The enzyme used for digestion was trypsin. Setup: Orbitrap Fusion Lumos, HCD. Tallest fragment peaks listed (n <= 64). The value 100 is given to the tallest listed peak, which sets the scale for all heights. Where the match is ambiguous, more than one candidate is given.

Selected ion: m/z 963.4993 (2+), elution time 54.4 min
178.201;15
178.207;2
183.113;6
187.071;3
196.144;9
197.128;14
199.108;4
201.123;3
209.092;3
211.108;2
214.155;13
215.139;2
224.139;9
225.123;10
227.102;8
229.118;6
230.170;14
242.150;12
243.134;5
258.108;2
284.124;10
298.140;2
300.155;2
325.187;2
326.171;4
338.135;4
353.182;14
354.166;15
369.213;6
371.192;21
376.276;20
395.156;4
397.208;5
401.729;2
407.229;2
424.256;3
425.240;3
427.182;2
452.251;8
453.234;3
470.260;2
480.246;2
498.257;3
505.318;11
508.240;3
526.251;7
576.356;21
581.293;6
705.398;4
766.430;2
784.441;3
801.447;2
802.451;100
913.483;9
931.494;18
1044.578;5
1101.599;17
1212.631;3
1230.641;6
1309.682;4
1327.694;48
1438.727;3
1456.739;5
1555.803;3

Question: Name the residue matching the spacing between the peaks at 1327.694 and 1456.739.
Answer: The interval measures 129.045 and matches glutamate (E), residue mass 129.043.

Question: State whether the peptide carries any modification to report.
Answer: Yes, record a TMT 6/10/11-plex tag on K15.

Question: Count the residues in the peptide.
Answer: 15 residues long.

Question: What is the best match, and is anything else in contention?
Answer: QLEVEPEGLEPEAEK(+229.16) 0.99

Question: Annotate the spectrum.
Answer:
mz,ion
802.451,y5
1327.694,y10
371.192,b3
576.356,y3
376.276,y1
931.494,y6
1101.599,y8
354.166,b3-17
353.182,b3-18
230.170,whole tag
214.155,a2
242.150,b2
505.318,y2
225.123,b2-17
284.124,int(PEG)
913.483,y6-18
224.139,b2-18
227.102,int(EP)
452.251,b4-18
526.251,int(PEGLE)
581.293,b5-18
229.118,int(EV)
1230.641,y9
243.134,int(LE)
397.208,int(PEGL)
1456.739,y11
1044.578,y7
1309.682,y10-18
199.108,int(EP-28)
705.398,y4
326.171,int(VEP)
1438.727,y11-18
201.123,int(EV-28)
453.234,b4-17
187.071,int(EG)
209.092,int(EP-18)
784.441,y5-18
1555.803,y12
1212.631,y9-18
470.260,b4
298.140,int(PEA)
215.139,int(LE-28)
211.108,int(EV-18)
427.182,int(EPEA)
300.155,int(EGL)

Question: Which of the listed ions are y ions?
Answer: y1, y2, y3, y4, y5, y6, y7, y8, y9, y10, y11 and y12.

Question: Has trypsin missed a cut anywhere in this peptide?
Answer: None were missed.

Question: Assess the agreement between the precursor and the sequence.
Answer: Against the calculated m/z of 963.4989, the error is +0.4 ppm.

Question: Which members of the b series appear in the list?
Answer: b2, b3 and b4.